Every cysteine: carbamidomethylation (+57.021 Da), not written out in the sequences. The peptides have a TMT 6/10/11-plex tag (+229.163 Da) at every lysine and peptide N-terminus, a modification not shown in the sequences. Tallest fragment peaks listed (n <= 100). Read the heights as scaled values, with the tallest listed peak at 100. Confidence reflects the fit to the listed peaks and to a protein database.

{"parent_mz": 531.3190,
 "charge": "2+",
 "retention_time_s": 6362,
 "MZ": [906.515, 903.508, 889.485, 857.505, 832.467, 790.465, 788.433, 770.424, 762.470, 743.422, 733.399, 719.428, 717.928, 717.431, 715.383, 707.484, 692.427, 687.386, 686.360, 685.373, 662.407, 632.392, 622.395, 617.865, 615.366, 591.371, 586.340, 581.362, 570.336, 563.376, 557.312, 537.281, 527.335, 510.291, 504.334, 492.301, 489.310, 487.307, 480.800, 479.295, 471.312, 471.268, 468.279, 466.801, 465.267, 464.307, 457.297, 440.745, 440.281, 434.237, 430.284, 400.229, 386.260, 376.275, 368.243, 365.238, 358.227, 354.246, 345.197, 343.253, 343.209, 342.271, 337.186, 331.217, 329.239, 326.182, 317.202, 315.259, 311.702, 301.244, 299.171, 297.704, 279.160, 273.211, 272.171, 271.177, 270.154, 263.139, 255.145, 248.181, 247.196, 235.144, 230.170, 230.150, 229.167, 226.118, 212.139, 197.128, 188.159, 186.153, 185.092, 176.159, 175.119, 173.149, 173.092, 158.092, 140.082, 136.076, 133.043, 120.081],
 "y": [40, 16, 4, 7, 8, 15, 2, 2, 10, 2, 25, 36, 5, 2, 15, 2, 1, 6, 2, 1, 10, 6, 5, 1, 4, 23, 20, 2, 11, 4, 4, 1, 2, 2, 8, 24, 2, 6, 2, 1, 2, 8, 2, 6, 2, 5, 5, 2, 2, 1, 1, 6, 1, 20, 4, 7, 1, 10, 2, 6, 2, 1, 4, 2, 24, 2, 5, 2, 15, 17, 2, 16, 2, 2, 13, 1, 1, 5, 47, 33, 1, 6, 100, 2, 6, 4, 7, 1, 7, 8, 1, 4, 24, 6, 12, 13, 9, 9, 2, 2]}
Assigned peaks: 175.119 y1, 272.171 y2, 343.209 y3, 400.229 y4, 471.268 y5, 570.336 y6, 733.399 y7, 329.239 b1, 492.301 b2, 591.371 b3, 662.407 b4, 719.428 b5, 790.465 b6, 158.092 y1-NH3, 255.145 y2-NH3, 326.182 y3-NH3, 301.244 a1, 464.307 a2, 563.376 a3, 762.470 a6, 226.118 internal GAP, 299.171 internal VAGA, 136.076 imm(Y), 230.170 tag ion
Proposed sequence: VYVAGAPR (0.99)
Calculated monoisotopic mass: 1060.6232 Da
Error: +0.2 ppm
Matched intensity: 51%
Cleavages seen: 7 of 7
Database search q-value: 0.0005
Taxon: Homo sapiens
Precursor neutral mass: 1060.623 Da

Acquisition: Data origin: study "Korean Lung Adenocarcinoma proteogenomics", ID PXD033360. This one is from Homo sapiens. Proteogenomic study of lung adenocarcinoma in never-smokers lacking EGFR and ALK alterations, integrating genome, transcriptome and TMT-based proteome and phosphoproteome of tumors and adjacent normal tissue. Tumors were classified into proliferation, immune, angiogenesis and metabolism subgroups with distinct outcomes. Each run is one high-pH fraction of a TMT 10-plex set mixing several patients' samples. Experimental condition: material: lung tissue; clinical group: never-smoker lung adenocarcinoma without EGFR or ALK alteration; extract: tryptic peptides, high-pH reversed-phase fraction, global proteome; fraction: 7. Enzyme used for proteolysis: trypsin. The measurements used Q Exactive as the mass spectrometer and HCD for fragmentation.